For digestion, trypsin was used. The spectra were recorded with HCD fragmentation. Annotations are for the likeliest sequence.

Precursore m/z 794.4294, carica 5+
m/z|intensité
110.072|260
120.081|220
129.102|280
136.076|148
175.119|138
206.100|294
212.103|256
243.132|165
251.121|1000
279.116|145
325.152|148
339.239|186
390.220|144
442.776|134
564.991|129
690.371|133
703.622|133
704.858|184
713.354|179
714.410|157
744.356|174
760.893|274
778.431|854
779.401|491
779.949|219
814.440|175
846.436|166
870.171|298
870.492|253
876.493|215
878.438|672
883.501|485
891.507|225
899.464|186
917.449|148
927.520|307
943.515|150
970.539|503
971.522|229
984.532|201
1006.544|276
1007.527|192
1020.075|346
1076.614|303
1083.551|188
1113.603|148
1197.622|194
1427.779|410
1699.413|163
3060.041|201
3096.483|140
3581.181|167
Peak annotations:
- y1, 175.119
- y6, 778.431
- y7, 891.507
- y8, 1006.544
- y12, 1427.779
- y15 2+, 883.501
- y17 2+, 970.539
- y18 2+, 1020.075
- y19 2+, 1076.614
- b2, 279.116
- b32-H2O 2+, 1699.413
- a2, 251.121
- int. PLK, 339.239
- imm H, 110.072
- imm F, 120.081
Peptide call: MFPMDSKPSLLNPTGSILVSSPLKPNPLDLPQLQHR [0.90]
Molecular formula: C178H291N47O51S2; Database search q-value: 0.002; Measured neutral mass: 3967.111 Da; Order not fixed by the main ion series: M1-F2, P3-I17, P22-K24, P25-L28, P31-H35